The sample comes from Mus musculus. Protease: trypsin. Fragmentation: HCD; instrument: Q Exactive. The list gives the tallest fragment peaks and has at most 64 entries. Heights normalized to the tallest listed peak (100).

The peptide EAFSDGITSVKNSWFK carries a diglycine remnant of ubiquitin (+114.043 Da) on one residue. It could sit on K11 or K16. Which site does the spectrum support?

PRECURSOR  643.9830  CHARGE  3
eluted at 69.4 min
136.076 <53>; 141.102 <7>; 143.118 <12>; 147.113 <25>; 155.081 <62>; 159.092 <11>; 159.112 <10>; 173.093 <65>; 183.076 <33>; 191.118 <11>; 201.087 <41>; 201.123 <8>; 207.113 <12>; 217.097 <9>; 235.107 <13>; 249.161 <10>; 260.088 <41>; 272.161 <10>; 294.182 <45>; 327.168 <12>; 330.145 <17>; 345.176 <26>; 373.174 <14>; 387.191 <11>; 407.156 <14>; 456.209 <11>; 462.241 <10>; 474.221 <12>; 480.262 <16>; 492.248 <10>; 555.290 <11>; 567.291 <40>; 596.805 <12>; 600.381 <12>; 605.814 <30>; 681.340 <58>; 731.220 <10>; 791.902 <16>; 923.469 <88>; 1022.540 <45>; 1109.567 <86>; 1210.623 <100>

Result: site K11, EAFSDGITSVK[+114.0429]NSWFK. Checked against y1 at 147.113, y2 at 294.182 and y4 at 567.291: K11 fits, no fit for K16.

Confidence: 99%
Ions assigned: 147.113: y1, 159.092: Imm-W, 173.093: a2, 183.076: b2-H2O, 201.087: b2, 207.113: internal FS-CO, 217.097: internal FS-H2O, 235.107: internal FS, 260.088: internal SDG, 272.161: internal GIT, 294.182: y2, 330.145: b3-H2O, 373.174: internal SDGI, 387.191: internal DGIT, 407.156: internal FSDG, 462.241: y6++, 480.262: y3, 555.290: y8++, 567.291: y4, 596.805: y9-H2O++, 605.814: y9++, 681.340: y5, 791.902: y13++, 923.469: y6, 1022.540: y7, 1109.567: y8, 1210.623: y9